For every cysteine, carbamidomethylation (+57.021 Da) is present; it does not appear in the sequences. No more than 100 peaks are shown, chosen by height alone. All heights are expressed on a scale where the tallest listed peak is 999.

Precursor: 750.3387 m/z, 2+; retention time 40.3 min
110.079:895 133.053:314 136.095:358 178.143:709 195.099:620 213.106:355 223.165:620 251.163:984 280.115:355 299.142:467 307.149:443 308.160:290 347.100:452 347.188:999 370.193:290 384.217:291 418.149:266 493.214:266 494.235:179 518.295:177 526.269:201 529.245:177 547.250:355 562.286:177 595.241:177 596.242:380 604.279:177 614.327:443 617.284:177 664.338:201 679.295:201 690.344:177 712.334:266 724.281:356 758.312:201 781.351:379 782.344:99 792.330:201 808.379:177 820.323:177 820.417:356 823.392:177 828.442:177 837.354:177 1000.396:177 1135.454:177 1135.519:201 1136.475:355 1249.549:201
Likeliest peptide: HLNPSNICADACK
ID confidence: highly likely
Precursor mass error: -1.9 ppm; Cleavages seen: 6 of 12; Precursor neutral mass: 1498.663 Da; Order not shown by the fragments: H1-L2, P4-N6, C8-A9, D10-A11, C12-K13
Peaks accounted for:
m/z 307.149: y2
m/z 347.188: b3-H2O
m/z 493.214: y4
m/z 724.281: y6
m/z 820.323: y7-NH3
m/z 837.354: y7
m/z 1135.519: y10
m/z 1249.549: y11

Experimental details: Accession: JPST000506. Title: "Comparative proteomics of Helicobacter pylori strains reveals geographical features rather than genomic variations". The sample: organism: Helicobacter pylori. Protein cleavage by trypsin.